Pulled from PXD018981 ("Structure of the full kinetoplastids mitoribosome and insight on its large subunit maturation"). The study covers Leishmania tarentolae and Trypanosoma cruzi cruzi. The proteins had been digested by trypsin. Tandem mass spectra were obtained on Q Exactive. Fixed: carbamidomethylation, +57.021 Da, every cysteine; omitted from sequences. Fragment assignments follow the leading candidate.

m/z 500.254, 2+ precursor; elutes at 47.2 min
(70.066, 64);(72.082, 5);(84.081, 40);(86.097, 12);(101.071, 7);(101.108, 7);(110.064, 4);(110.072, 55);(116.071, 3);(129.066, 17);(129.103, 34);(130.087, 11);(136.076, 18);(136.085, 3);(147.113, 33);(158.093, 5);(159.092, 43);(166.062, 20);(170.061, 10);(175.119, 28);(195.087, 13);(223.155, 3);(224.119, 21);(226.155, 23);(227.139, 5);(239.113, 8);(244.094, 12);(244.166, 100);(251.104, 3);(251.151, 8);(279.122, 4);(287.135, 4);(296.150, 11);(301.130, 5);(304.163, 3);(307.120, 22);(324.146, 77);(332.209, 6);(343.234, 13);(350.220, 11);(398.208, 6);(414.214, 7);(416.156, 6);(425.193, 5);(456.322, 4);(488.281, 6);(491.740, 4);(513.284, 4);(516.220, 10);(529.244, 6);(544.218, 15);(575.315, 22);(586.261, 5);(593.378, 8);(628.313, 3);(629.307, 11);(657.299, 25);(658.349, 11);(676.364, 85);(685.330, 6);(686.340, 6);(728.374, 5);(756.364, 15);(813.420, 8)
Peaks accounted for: 175.12 [y1 +R]; 304.16 [y2 +E]; 488.28 [y4 +AL]; 575.32 [y5 +S]; 676.36 [y6 +T]; 813.42 [y7 +H]; 324.15 [b2 +WH]; 425.19 [b3 +T]; 158.09 [y1-NH3]; 287.14 [y2-NH3]; 658.35 [y6-H2O]; 398.21 [y7-H2O^2+]; 296.15 [a2]; 491.74 [precursor-NH3^2+]; 86.10 [Imm-L/I]; 110.07 [Imm-H]; 159.09 [Imm-W]
Possible peptides:
1) WHTSALER (99%)
PTMs: none
Elemental formula: C44H66N14O13
Calculated monoisotopic mass: 998.4934 Da
Protein's organism: Leishmania tarentolae
Residues whose order the peaks leave open: A5-L6
Probably co-isolated: AGDYHLVPK, 2+, precursor 500.27. Ions: 129.07 [b2]; 147.11 [y1]; 244.09 [b3]; 244.17 [y2]; 343.23 [y3]; 456.32 [y4]; 544.22 [b5]; 593.38 [y5]; 657.30 [b6]; 756.36 [b7]